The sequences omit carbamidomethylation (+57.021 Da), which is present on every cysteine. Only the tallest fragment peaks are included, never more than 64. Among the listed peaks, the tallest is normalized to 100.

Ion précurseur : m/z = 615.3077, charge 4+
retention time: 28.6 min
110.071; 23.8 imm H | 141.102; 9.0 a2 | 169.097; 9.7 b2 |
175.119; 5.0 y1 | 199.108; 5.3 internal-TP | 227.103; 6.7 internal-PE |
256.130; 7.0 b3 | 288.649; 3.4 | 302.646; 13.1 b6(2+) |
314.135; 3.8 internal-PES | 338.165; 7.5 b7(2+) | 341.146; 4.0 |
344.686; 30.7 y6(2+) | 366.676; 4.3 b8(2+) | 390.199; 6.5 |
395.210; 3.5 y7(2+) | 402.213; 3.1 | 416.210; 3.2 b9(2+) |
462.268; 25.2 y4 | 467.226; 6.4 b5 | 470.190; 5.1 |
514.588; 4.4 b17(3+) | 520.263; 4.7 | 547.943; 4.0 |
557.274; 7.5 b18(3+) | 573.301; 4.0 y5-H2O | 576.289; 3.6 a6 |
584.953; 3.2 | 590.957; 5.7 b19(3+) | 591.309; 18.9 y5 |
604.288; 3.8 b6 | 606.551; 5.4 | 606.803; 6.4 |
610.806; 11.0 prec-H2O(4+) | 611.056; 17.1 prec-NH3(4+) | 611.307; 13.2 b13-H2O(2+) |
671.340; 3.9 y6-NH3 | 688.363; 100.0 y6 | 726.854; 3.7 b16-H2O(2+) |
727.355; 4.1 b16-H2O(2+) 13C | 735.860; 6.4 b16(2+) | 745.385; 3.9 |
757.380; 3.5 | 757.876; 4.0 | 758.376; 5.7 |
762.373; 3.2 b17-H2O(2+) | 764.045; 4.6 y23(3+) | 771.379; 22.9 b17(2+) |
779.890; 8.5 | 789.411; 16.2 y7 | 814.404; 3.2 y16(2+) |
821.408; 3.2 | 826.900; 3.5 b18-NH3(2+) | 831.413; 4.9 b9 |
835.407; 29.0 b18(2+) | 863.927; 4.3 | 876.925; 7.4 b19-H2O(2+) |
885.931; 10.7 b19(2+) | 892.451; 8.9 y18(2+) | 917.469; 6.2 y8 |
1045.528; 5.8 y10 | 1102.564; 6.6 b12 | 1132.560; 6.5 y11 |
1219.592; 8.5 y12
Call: PASPNHAGVLSAHSSGAQTPESLSR
Match confidence: firm, 99%
Monoisotopic mass: 2457.1997 Da
Precursor error: +0.8 ppm
Backbone bonds with an ion: 18 of 24
Source protein: Forkhead box protein K2 (FOXK2, Q01167)
Position in protein: 371-395
Organism: Homo sapiens
Neutral mass: 2457.202 Da
Cleavage: one end was not made by the enzyme

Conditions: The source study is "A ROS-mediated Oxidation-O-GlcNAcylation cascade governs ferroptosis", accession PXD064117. Species: Homo sapiens. Proteins were digested with trypsin. Instrument: Orbitrap Fusion Lumos; fragmentation: HCD.